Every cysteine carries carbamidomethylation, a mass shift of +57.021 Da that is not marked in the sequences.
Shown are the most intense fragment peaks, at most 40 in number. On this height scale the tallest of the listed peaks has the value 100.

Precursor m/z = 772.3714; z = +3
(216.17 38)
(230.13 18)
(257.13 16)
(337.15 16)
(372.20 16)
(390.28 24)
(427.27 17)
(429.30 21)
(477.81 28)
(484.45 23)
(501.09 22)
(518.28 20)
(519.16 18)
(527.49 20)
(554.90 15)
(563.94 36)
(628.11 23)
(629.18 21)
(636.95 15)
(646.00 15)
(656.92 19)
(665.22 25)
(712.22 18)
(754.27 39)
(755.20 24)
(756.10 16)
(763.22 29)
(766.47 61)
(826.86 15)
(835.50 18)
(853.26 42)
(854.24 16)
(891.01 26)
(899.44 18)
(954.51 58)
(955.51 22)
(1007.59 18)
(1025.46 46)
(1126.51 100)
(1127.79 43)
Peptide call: QSSSQQQTQSVTATSTSSESKK
Conf.: confident
PTMs: none
Theoretical neutral mass: 2314.0884 Da
Precursor mass error: +1.7 ppm
Matched intensity: 62%
Bond coverage: 10 of 21
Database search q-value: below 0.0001
Measured neutral mass: 2314.092 Da
Matched peaks:
(216.17 38) [b2]
(230.13 18) [?]
(257.13 16) [y2-H2O]
(337.15 16) [?]
(372.20 16) [b4-H2O]
(390.28 24) [b4]
(427.27 17) [y8 2+]
(429.30 21) [?]
(477.81 28) [y9 2+]
(484.45 23) [?]
(501.09 22) [?]
(518.28 20) [b5]
(519.16 18) [?]
(527.49 20) [?]
(554.90 15) [y11-H2O 2+]
(563.94 36) [y11 2+]
(628.11 23) [?]
(629.18 21) [?]
(636.95 15) [b12-H2O 2+ or y18-H2O 3+]
(646.00 15) [b12 2+]
(656.92 19) [y13 2+]
(665.22 25) [y6]
(712.22 18) [?]
(754.27 39) [?]
(755.20 24) [?]
(756.10 16) [?]
(763.22 29) [?]
(766.47 61) [y7]
(826.86 15) [?]
(835.50 18) [y16 2+ or y8-H2O]
(853.26 42) [y8]
(854.24 16) [y8 M+1]
(891.01 26) [?]
(899.44 18) [y17 2+]
(954.51 58) [y9]
(955.51 22) [y9 M+1]
(1007.59 18) [?]
(1025.46 46) [y10]
(1126.51 100) [y11]
(1127.79 43) [?]

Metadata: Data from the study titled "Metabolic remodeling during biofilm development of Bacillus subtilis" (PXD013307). Organism(s): Bacillus subtilis subsp. subtilis NCIB 3610 = ATCC 6051 = DSM 10. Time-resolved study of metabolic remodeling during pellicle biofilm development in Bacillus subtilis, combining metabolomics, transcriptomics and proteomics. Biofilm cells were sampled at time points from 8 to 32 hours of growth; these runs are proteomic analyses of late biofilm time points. Proteins were cut into peptides with trypsin. MS2 fragmentation method: HCD. Fragment tolerance: 0.5 m/z.